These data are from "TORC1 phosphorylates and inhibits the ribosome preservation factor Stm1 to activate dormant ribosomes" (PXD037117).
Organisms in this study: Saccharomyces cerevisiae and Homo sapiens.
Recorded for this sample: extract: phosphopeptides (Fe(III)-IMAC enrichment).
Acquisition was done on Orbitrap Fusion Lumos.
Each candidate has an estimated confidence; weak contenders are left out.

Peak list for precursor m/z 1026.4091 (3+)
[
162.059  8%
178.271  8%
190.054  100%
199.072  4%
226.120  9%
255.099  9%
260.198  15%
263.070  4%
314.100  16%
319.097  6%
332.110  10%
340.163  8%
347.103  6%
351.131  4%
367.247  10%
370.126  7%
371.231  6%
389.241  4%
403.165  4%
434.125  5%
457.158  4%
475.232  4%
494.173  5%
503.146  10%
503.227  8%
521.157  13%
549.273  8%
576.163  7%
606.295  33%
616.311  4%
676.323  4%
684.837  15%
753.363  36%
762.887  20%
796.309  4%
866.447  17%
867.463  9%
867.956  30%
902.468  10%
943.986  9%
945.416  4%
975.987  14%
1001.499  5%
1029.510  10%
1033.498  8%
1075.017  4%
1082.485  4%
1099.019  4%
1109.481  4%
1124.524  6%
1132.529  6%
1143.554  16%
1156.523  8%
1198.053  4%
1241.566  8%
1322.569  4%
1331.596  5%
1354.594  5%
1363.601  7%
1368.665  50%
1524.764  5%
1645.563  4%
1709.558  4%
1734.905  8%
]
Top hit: (ac)-M(ox)EDSM(ox)DMDM(ox)S(ph)PLRPQNYLFGC(cam)ELK (0.90) / (ac)-M(ox)EDSMDM(ox)DM(ox)S(ph)PLRPQNYLFGC(cam)ELK (0.10)
Modified residues: acetylation on the N-terminus, oxidation on M1, oxidation on M5, oxidation on M9, phosphorylation on S10 and carbamidomethylation on C21 | Molecular formula: C124H194N31O48PS5 | Precursor mass error: +0.7 ppm | Neutral mass: 3076.205 Da
Matched peaks (first sequence): 162.06 (a_1) | 190.05 (b_1) | 226.12 (internal-PQ) | 255.10 (b_2-CH4SO) | 260.20 (y_2) | 263.07 (internal-M(ox)D) | 314.10 (internal-EDS-H2O) | 319.10 (b_2) | 332.11 (internal-EDS) | 340.16 (internal-PQN) | 347.10 (internal-GC(cam)E) | 367.25 (internal-PLR) | 370.13 (b_3-CH4SO) | 371.23 (y_3-H2O) | 389.24 (y_3) | 403.17 (internal-C(cam)EL) | 434.13 (b_3) | 457.16 (b_4-CH4SO) | 494.17 (internal-FGC(cam)E) | 503.15 (b_4-H2O) | 503.23 (internal-PQNY) | 521.16 (b_4) | 549.27 (y_4) | 606.30 (y_5) | 616.31 (internal-PQNYL) | 676.32 (y_11-NH3++) | 684.84 (y_11++) | 753.36 (y_6) | 762.89 (y_12++) | 866.45 (y_7) | 867.46 (y_7 13C) | 867.96 (y_14++) | 902.47 (y_15-H3PO4++) | 975.99 (y_16-H3PO4++) | 1029.51 (y_8) | 1033.50 (y_17-H3PO4++) | 1082.49 (y_17++) | 1099.02 (y_18-H3PO4++) | 1143.55 (y_9) | 1156.52 (y_19-H3PO4++) | 1368.67 (y_11) | 1524.76 (y_12) | 1645.56 (b_13-CH4SO) | 1709.56 (b_13) | 1734.91 (y_14)